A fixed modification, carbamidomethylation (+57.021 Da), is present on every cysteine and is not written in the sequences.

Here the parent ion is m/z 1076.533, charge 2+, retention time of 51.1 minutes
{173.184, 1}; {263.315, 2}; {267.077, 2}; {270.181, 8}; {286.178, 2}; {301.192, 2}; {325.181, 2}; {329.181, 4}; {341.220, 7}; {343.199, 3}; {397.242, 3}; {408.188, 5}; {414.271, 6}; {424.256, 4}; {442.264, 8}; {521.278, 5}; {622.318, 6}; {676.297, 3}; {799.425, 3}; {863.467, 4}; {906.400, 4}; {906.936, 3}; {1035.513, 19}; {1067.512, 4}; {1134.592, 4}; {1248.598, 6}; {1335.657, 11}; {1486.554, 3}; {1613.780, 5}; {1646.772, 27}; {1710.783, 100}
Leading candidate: GVLATPDYSNVGDLQTLNM(ox)K
P(correct): 0.99
Elemental formula: C92H150N24O33S
Intensity explained: 78%
Bonds covered: 10 of 19
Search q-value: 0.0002
Protein: Isocitric dehydrogenase subunit beta (Idh3b, Q9VD58)
Position in protein: 101-120
Taxon: Drosophila melanogaster
Measured neutral mass: 2151.051 Da
Fragment matches: b3 = 270.181, int. LAT = 286.178, int. TLN = 329.181, b4 = 341.220, int. LQT = 343.199, y3 = 408.188, a5 = 414.271, b5-H2O = 424.256, b5 = 442.264, y4 = 521.278, y5 = 622.318, int. PDYSNV = 676.297, y7 = 863.467, y9 = 1035.513, p-H2O++ = 1067.512, y10 = 1134.592, y12 = 1335.657, b16-H2O = 1613.780, y15 = 1710.783

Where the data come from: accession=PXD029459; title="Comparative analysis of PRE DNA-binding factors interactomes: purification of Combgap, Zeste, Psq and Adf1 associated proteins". The biological source of the sample is Drosophila melanogaster. Sample details: strain: S2 cells; material: nuclear extract; extract: immunoprecipitation eluate. The sample was digested using trypsin. Instrument used: Orbitrap Fusion Lumos.